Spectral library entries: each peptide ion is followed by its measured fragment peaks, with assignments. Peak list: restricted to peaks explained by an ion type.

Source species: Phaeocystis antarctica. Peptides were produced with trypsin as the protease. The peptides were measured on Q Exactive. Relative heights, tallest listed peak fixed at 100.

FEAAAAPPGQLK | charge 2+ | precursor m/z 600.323
(84.045,11) (imm E-H2O)
(84.081,18) (imm K-NH3)
(86.097,57) (imm L/I)
(101.071,9) (imm Q)
(102.055,11) (imm E)
(115.087,8) (int AA-CO)
(120.081,85) (imm F)
(127.086,6) (int PG-CO)
(129.102,32) (y_1-H2O)
(130.086,11) (y_1-NH3)
(141.102,11) (int AP-CO)
(143.081,11) (int AA)
(147.112,16) (y_1)
(155.081,6) (int PG)
(169.097,16) (int AP)
(201.086,5) (int EA)
(214.118,15) (int AAA)
(240.133,5) (int AAP)
(249.122,52) (a_2)
(272.122,6) (int EAA)
(277.117,53) (b_2)
(283.139,5) (int PGQ)
(299.170,2) (int GQL)
(320.193,6) (y_6++)
(343.161,7) (int EAAA)
(348.155,29) (b_3)
(380.190,9) (int PPGQ)
(391.195,4) (a_4)
(419.191,8) (b_4)
(445.275,2) (y_4)
(493.277,8) (int PPGQL)
(542.329,13) (y_5)
(622.361,4) (y_6-NH3)
(639.380,100) (y_6)
(710.419,21) (y_7)
(781.456,13) (y_8)
(852.497,10) (y_9)
(923.529,19) (y_10)
Posterior probability: 0.99

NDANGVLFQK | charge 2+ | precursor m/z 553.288
(84.045,12) (imm Q-NH3)
(84.081,20) (imm K-NH3)
(86.097,100) (imm L/I)
(87.056,17) (a_1)
(88.040,30) (imm D)
(101.071,10) (imm Q)
(120.081,19) (imm F)
(129.102,34) (y_1-H2O)
(130.086,16) (y_1-NH3)
(147.112,29) (y_1)
(202.082,15) (a_2)
(212.066,3) (b_2-H2O)
(213.050,6) (b_2-NH3)
(230.077,31) (b_2)
(257.160,9) (y_2-H2O)
(258.143,16) (y_2-NH3)
(271.139,3) (int NGV)
(275.170,10) (y_2)
(283.104,2) (b_3-H2O)
(284.087,3) (b_3-NH3)
(301.113,10) (b_3)
(422.239,13) (y_3)
(535.322,14) (y_4)
(691.409,9) (y_6)
(788.429,2) (y_7-NH3)
(805.449,7) (y_7)
(876.484,3) (y_8)
Posterior probability: 0.99

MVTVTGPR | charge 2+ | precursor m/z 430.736
(70.066,40) (imm P)
(72.081,48) (imm V)
(74.061,23) (imm T)
(104.053,50) (imm M)
(112.087,6) (imm R-NH3)
(155.081,5) (int GP)
(159.076,2) (int TG)
(173.128,18) (int VT-CO)
(175.119,22) (y_1)
(183.112,3) (int VT-H2O)
(201.123,14) (int VT)
(203.121,100) (a_2)
(231.116,19) (b_2)
(255.145,9) (y_2-NH3)
(258.144,2) (int VTG)
(272.171,2) (y_2)
(306.674,2) (y_6-H2O++)
(312.165,6) (y_3-NH3)
(314.153,7) (b_3-H2O)
(329.192,7) (y_3)
(332.164,2) (b_3)
(413.213,5) (y_4-NH3)
(529.307,12) (y_5)
(613.327,2) (y_6-NH3)
(630.356,53) (y_6)
(729.423,2) (y_7)
Posterior probability: 0.99

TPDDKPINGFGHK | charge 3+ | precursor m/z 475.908
(101.107,3) (imm K)
(110.071,33) (imm H)
(120.080,9) (imm F)
(129.102,100) (y_1-H2O)
(130.086,23) (y_1-NH3)
(147.112,33) (y_1)
(171.112,9) (a_2)
(199.107,7) (b_2)
(284.171,2) (y_2)
(328.111,10) (int PDD)
(442.226,7) (y_12+++)
(456.206,4) (int PDDK)
(499.277,2) (y_9++)
(545.280,8) (y_5)
(605.300,3) (y_11-H2O++)
(605.806,4) (y_11-H2O++ isotope)
(614.305,4) (y_11++)
(659.324,8) (y_6)
(852.431,2) (y_8-NH3)
(869.458,14) (y_8)
Posterior probability: 0.99